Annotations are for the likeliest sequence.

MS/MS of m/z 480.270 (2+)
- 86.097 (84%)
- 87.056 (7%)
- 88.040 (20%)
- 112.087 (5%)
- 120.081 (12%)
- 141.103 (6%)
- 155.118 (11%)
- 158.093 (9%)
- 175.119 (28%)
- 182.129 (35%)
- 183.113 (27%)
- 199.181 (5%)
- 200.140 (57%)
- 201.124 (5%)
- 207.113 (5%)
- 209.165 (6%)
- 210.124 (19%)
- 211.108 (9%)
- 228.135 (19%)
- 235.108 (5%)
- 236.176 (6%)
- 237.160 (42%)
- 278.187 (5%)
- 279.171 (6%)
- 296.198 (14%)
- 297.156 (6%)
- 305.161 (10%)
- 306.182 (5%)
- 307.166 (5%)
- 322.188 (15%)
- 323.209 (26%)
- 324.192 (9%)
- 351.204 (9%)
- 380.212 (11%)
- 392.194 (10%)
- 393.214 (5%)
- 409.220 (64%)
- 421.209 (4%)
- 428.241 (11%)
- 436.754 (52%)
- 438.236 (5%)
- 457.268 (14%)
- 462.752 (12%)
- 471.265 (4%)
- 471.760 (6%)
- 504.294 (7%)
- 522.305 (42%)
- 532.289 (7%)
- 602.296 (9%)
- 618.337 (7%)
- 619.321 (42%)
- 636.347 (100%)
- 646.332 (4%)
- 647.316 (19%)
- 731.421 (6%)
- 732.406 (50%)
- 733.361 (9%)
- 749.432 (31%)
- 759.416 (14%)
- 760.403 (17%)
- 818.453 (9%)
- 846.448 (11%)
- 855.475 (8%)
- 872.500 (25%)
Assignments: {"y1 +R": 175.119, "y3 +YA": 409.220, "y4 +I": 522.305, "y5 +N": 636.347, "y6 +L": 749.432, "b2 +(ac)-AP": 211.108, "b3 +L": 324.192, "b4 +N": 438.236, "y1-NH3": 158.093, "y3-NH3": 392.194, "y4-H2O": 504.294, "y5-NH3": 619.321, "y6-NH3": 732.406, "b3-H2O": 306.182, "b4-NH3": 421.209, "a2": 183.113, "a3": 296.198, "parent-H2O²⁺": 471.265, "parent-NH3²⁺": 471.760, "internal-LN-CO": 200.140, "internal-YA-CO": 207.113, "internal-LN": 228.135, "internal-YA": 235.108, "imm. L/I": 86.097, "imm. N": 87.056, "imm. R-NH3": 112.087}
Assignment: (ac)-APLNIYAR (0.99)
PTMs: acetylation on the N-terminus
Monoisotopic mass: 958.5236 Da
Share of listed intensity explained: 57%
Precursor neutral mass: 958.525 Da
Residues the ladder does not order: A1-P2, Y6-A7

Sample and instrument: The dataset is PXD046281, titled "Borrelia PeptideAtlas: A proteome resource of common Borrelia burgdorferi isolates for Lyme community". Organism(s): Borreliella burgdorferi. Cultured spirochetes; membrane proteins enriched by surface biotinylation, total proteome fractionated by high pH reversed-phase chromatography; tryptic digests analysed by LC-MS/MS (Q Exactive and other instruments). Sample details: run type: fraction series; strain: B31-5A4; extract: total proteome, high pH reversed-phase fractionation; fraction: fraction 13.